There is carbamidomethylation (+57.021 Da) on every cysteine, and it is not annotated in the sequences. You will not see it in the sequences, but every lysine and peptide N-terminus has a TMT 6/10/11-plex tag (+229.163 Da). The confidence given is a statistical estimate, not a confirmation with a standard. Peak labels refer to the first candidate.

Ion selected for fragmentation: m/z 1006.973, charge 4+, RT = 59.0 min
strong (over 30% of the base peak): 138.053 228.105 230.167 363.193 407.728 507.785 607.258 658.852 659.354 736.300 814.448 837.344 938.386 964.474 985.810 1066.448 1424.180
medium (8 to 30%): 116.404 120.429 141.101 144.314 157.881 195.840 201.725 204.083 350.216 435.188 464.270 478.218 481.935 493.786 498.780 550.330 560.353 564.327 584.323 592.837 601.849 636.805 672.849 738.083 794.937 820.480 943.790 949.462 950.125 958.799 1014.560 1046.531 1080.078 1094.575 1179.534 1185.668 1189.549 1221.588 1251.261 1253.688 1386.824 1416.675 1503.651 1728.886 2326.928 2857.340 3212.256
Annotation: [(363.193, "y3"), (478.218, "y4"), (607.258, "y5"), (736.300, "y6"), (837.344, "y7"), (938.386, "y8"), (1066.448, "y9"), (1179.534, "y10"), (350.216, "b4++"), (814.448, "b5"), (407.728, "b5++"), (464.270, "b6++"), (1014.560, "b7"), (507.785, "b7++"), (564.327, "b8++"), (592.837, "b9++"), (672.849, "b10++"), (949.462, "b23+++"), (498.780, "b7-H2O++"), (584.323, "b9-NH3++"), (230.167, "cleaved tag")]
Suggested sequence: RAIEDISLGCPASKTEAEGGDDDLQTTEEDTSR
ID confidence: 0.90
Modifications: only the fixed ones | Molecular formula: C158[13C]8H272N44[15N]2O67S | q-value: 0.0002 | Species: Mus musculus | Measured neutral mass: 4023.863 Da | Order not shown by the fragments: R1-E4, P11-D23, T31-R33

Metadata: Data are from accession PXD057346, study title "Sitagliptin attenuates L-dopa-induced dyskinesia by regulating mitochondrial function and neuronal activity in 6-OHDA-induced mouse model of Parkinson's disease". Origin (species): Mus musculus. The sample: run type: fraction series; material: striatum; mixed conditions: vehicle + L-dopa and sitagliptin + L-dopa; fraction: fraction 05. Enzyme used for proteolysis: trypsin. Spectra from Orbitrap Exploris 240, fragmentation method HCD.